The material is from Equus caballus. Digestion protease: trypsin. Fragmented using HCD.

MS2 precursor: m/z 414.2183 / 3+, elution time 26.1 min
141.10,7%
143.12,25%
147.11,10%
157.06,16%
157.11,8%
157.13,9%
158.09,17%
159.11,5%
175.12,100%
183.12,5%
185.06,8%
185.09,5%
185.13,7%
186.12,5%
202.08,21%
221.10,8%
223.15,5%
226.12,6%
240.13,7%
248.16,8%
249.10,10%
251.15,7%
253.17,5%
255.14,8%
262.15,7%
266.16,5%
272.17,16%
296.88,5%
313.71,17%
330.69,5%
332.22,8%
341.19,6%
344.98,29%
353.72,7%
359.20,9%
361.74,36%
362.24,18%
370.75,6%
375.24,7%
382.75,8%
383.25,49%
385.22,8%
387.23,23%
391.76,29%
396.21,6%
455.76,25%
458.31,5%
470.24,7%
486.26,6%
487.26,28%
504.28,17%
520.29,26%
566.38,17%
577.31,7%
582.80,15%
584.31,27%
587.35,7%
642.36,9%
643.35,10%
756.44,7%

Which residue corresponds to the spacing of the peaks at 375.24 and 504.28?
Subtraction gives 129.04, which matches the residue mass of glutamate (E) (129.04).

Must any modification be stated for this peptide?
No, there is none to report.

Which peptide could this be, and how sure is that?
SNEHIRELSR
Match confidence: 99%

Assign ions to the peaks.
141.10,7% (?)
143.12,25% (?)
147.11,10% (?)
157.06,16% (?)
157.11,8% (y1-H2O)
157.13,9% (?)
158.09,17% (y1-NH3)
159.11,5% (?)
175.12,100% (y1)
183.12,5% (?)
185.06,8% (b2-NH3)
185.09,5% (?)
185.13,7% (?)
186.12,5% (?)
202.08,21% (b2)
221.10,8% (?)
223.15,5% (?)
226.12,6% (?)
240.13,7% (?)
248.16,8% (?)
249.10,10% (?)
251.15,7% (?)
253.17,5% (?)
255.14,8% (?)
262.15,7% (y2)
266.16,5% (?)
272.17,16% (?)
296.88,5% (?)
313.71,17% (?)
330.69,5% (y5++)
332.22,8% (?)
341.19,6% (?)
344.98,29% (?)
353.72,7% (?)
359.20,9% (?)
361.74,36% (?)
362.24,18% (?)
370.75,6% (?)
375.24,7% (y3)
382.75,8% (?)
383.25,49% (?)
385.22,8% (?)
387.23,23% (y6++)
391.76,29% (?)
396.21,6% (?)
455.76,25% (y7++)
458.31,5% (?)
470.24,7% (?)
486.26,6% (y4-H2O)
487.26,28% (?)
504.28,17% (y4)
520.29,26% (y8++)
566.38,17% (?)
577.31,7% (y9++)
582.80,15% (?)
584.31,27% (?)
587.35,7% (?)
642.36,9% (?)
643.35,10% (y5-NH3)
756.44,7% (y6-NH3)

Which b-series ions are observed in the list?
b2.

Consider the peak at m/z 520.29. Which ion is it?
Identity of m/z 520.29: y8++ - the last 8 residues (EHIRELSR), charge 2+.